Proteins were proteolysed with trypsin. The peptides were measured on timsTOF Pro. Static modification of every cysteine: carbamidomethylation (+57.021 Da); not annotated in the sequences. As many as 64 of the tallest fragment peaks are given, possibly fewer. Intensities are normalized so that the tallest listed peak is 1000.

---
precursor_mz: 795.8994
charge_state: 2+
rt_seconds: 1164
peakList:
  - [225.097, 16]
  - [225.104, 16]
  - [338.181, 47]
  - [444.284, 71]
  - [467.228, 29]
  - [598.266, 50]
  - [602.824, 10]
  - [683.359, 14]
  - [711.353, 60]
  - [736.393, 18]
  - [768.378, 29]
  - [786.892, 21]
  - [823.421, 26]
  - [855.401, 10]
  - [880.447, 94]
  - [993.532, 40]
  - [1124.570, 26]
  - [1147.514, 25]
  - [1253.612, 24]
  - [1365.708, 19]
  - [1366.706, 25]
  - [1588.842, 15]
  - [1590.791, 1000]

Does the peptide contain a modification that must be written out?
No, none to report.

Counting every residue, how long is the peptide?
The peptide is 14 residues long.

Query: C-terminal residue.
K, that is, lysine.

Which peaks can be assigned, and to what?
y4 = 444.284, y6 = 736.393, y7 = 823.421, y8 = 880.447, y9 = 993.532, y10 = 1124.570, y11 = 1253.612, y12 = 1366.706, b2 = 225.097, b3 = 338.181, b4 = 467.228, b5 = 598.266, b6 = 711.353, b7 = 768.378, b8 = 855.401, b10 = 1147.514, a6 = 683.359, precursor-H2O^2+ = 786.892, precursor = 1590.791

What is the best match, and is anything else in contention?
SHLEMIGSYEPISK
Chance of being right: 99%